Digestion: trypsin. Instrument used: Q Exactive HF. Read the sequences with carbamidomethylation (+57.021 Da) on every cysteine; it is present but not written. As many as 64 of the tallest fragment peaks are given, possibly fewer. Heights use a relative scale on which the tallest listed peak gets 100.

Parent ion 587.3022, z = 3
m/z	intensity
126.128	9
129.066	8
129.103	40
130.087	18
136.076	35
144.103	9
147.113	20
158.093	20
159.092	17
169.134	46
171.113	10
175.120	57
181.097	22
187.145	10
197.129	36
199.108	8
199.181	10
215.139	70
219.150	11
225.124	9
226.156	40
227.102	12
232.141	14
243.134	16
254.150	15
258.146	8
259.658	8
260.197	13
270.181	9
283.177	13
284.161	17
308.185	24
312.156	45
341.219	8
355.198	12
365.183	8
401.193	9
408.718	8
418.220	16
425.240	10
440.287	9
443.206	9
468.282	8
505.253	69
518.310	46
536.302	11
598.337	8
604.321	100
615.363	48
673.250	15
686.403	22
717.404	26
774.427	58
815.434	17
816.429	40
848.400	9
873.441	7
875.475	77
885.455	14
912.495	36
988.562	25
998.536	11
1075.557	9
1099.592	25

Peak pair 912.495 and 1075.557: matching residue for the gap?
That is a gap of 163.062, so it matches tyrosine (Y) (residue mass 163.063).

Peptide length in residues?
It contains 15 residues.

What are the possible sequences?
1. IECGPKYPEAPPFVR (very strong, 99%)

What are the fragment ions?
| m/z | ion |
|---|---|
| 175.120 | y1 |
| 518.310 | y4 |
| 259.658 | y4 2+ |
| 615.363 | y5 |
| 308.185 | y5 2+ |
| 686.403 | y6 |
| 912.495 | y8 |
| 1075.557 | y9 |
| 243.134 | b2 |
| 848.400 | b7 |
| 158.093 | y1-NH3 |
| 598.337 | y5-NH3 |
| 225.124 | b2-H2O |
| 215.139 | a2 |
| 283.177 | GPK internal |
| 443.206 | CGPK internal |
| 136.076 | Imm-Y |

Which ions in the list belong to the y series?
y1, y4, y5, y6, y8 and y9.

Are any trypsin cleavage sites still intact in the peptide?
It contains 1, located after K6.

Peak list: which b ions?
b2 and b7.

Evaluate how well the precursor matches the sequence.
The m/z calculates to 587.2994, so the error is +4.8 ppm.